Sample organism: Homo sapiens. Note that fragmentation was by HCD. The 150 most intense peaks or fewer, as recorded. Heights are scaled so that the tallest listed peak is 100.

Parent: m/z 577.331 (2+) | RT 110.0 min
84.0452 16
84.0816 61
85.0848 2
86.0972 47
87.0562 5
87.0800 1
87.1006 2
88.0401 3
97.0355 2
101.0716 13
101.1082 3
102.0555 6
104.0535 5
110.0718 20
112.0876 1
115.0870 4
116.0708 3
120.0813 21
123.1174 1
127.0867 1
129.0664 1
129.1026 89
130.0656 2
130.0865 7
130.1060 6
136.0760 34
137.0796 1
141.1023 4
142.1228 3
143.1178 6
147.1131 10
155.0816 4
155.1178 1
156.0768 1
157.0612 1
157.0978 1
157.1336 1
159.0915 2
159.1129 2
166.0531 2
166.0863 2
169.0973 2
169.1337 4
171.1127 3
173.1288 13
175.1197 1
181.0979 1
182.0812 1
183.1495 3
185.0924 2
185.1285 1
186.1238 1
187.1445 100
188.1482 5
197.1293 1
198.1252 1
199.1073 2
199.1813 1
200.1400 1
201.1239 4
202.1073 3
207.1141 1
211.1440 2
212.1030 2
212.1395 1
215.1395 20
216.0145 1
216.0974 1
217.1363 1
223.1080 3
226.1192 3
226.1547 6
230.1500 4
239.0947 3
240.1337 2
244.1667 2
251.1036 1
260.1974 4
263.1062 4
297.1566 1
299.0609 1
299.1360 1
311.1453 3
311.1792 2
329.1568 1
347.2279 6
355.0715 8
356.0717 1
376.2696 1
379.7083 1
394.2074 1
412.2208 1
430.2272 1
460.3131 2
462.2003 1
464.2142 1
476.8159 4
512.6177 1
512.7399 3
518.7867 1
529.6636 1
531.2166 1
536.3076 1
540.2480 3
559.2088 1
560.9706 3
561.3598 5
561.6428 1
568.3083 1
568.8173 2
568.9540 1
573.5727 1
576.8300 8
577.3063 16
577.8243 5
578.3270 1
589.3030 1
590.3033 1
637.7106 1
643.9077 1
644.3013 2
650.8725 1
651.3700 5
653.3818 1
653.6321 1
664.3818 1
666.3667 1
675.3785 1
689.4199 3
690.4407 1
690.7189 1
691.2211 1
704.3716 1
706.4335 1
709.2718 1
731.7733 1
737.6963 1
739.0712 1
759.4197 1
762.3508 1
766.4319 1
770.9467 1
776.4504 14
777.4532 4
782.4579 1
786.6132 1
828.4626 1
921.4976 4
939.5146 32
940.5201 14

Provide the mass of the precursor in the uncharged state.
1152.647 Da, from (m/z − 1.00728) × 2.

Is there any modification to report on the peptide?
No, nothing to report.

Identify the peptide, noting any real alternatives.
TIYSQTLSIK
Probability correct: 0.99
Other contenders: none

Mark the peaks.
147.1131 y1 | 260.1974 y2 | 347.2279 y3 | 460.3131 y4 | 561.3598 y5 | 689.4199 y6 | 776.4504 y7 | 939.5146 y8 | 215.1395 b2 | 129.1026 y1-H2O | 130.0865 y1-NH3 | 759.4197 y7-NH3 | 921.4976 y8-H2O | 197.1293 b2-H2O | 187.1445 a2 | 568.8173 parent-NH3²⁺ | 173.1288 int(LS-CO) | 201.1239 int(LS) | 216.0974 int(SQ) | 223.1080 int(YS-CO) | 251.1036 int(YS) | 430.2272 int(SQTL) | 84.0452 imm Q-NH3 | 84.0816 imm K-NH3 | 86.0972 imm L/I | 101.0716 imm Q | 101.1082 imm K | 136.0760 imm Y | 85.0848 imm K-NH3 M+1 | 87.1006 imm L/I M+1 | 130.1060 y1-H2O M+1 | 137.0796 imm Y M+1 | 188.1482 a2 M+1 | 777.4532 y7 M+1 | 940.5201 y8 M+1

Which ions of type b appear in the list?
b2.

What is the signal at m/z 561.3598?
At m/z 561.3598 the ion is y5, which denotes the last 5 residues (TLSIK), charge 1+.